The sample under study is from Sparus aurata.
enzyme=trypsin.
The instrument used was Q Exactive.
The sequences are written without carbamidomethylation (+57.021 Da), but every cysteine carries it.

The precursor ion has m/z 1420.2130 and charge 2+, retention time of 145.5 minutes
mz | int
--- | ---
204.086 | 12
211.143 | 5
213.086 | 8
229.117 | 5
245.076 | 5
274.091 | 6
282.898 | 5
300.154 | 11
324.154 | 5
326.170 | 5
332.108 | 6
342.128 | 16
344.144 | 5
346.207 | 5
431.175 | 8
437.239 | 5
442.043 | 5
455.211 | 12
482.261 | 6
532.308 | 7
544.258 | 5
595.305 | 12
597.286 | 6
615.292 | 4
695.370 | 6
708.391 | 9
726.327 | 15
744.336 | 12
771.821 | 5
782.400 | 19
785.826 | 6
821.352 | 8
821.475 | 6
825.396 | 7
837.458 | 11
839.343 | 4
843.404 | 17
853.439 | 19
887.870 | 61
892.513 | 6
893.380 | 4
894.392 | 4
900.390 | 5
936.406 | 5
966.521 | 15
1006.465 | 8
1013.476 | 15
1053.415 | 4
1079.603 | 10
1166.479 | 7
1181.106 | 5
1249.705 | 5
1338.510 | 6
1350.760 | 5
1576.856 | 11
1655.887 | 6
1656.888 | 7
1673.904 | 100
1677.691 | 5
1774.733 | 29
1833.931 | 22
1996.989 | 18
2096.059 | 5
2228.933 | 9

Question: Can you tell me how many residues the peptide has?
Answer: 26 residues long.

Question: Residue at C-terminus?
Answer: Lysine (K)

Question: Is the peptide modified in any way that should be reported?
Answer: No modification to report.

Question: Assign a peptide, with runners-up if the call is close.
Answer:
1) EGILSDEVYCPPETAVLLASYSVQAK (prob. 99%)

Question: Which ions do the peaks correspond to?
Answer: 346.207: y3, 532.308: y5, 695.370: y6, 782.400: y7, 853.439: y8, 966.521: y9, 1079.603: y10, 1249.705: y12, 1350.760: y13, 1576.856: y15, 1673.904: y16, 837.458: y16(2+), 1833.931: y17, 1996.989: y18, 2096.059: y19, 300.154: b3, 615.292: b6, 744.336: b7, 843.404: b8, 1006.465: b9, 1655.887: y16-H2O, 1656.888: y16-NH3, 482.261: b5-H2O, 597.286: b6-H2O, 726.327: b7-H2O, 825.396: b8-H2O, 229.117: int EV, 245.076: int DE, 324.154: int PPE, 332.108: int SDE, 344.144: int DEV, 431.175: int SDEV, 595.305: int PPETAV

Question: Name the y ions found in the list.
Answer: y3, y5, y6, y7, y8, y9, y10, y12, y13, y15, y16, y17, y18 and y19.

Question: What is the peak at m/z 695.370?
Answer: m/z 695.370 is labelled y6, which refers to the last 6 residues (YSVQAK), charge 1+.

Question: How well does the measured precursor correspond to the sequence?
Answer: The error is +4.1 ppm relative to the theoretical m/z of 1420.2071.

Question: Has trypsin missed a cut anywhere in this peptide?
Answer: It has none.